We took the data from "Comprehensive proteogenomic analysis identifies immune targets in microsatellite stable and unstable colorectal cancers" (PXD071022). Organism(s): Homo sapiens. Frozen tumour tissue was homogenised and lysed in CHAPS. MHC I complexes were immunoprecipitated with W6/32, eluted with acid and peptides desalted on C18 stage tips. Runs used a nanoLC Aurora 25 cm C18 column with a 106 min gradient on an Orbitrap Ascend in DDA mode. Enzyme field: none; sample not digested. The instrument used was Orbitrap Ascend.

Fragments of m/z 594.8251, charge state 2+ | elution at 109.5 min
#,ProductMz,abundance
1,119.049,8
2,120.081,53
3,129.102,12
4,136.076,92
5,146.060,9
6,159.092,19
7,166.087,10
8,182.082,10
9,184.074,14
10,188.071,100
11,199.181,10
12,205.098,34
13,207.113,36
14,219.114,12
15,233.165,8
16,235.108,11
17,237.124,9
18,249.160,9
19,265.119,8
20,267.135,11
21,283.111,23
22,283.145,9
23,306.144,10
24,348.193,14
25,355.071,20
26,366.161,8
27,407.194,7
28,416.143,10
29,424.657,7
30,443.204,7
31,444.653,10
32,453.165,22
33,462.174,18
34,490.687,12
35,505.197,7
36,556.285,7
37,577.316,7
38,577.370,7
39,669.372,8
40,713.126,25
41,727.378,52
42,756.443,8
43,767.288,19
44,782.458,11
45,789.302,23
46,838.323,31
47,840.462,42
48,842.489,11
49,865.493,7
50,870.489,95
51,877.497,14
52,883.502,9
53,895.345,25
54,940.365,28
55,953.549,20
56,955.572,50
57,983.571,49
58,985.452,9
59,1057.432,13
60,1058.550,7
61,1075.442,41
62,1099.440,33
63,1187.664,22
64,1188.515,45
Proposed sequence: AAYTLLLHTW [confident, 99%]
Modifications: none | Formula: C58H85N13O14 | Theoretical neutral mass: 1187.6339 Da | Backbone bonds with an ion: 7 of 9 | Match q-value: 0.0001 | Source protein: Dedicator of cytokinesis protein 2 (DOCK2, Q92608) | Position in protein: 1240-1249 | Protein's organism: Homo sapiens | Order taken from the database: A1-Y3
Explained peaks:
136.076: Y immonium
205.098: y1
159.092: W immonium
782.458: y6
306.144: b3
883.502: b8
669.372: y5
865.493: b8-H2O
556.285: y4
443.204: y3
407.194: b4